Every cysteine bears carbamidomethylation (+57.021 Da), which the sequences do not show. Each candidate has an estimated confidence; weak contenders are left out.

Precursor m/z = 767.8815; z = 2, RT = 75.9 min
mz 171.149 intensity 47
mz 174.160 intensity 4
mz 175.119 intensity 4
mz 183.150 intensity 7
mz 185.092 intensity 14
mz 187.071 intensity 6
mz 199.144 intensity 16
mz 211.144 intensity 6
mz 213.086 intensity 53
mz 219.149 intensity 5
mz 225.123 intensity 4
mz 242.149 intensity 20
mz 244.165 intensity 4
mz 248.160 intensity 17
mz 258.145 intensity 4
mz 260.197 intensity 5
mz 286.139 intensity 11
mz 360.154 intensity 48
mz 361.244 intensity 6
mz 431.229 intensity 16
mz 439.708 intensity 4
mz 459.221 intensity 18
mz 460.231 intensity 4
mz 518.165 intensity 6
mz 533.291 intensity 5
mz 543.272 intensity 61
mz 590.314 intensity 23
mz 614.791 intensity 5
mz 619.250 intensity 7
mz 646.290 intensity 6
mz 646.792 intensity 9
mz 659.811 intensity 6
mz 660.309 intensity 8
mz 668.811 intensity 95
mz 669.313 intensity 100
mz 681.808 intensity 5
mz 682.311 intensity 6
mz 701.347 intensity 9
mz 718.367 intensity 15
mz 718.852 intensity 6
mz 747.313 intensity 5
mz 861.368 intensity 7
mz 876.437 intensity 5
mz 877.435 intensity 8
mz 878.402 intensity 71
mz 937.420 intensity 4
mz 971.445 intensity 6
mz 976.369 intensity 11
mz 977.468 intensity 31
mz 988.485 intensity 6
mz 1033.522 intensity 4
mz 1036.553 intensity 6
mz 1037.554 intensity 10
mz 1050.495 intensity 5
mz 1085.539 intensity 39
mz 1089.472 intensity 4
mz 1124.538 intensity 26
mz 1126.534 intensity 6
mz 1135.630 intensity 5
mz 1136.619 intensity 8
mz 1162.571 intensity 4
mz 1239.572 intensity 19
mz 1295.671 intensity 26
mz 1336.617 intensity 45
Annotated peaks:
248.160,y2
361.244,y3
533.291,y5
590.314,y6
718.367,y7
878.402,y8
439.708,y8(2+)
977.468,y9
1124.538,y10
1239.572,y11
1336.617,y12
668.811,y12(2+)
199.144,b2
701.347,y7-NH3
861.368,y8-NH3
659.811,y12-H2O(2+)
171.149,a2
185.092,int PD-CO
213.086,int PD
286.139,int GDI
360.154,int PDF
459.221,int VPDF
619.250,int PDFVC
747.313,int PDFVCQ
660.309,y12-H2O(2+) M+1
669.313,y12(2+) M+1
Assignment: VVPDFVCQGGDITK (confidence 0.99)
Modified residues: only the fixed ones | Calculated monoisotopic mass: 1533.7497 Da | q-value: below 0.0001

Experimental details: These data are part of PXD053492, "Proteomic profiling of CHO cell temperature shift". Origin (species): Cricetulus griseus. The sample: strain: CHO-K1 (monoclonal antibody producing); material: cells; medium: SFM-II; treatment: temperature shift to 31 °C. Proteolysis was carried out with trypsin. The fragmentation method was HCD, and the measurements were made on Orbitrap Eclipse.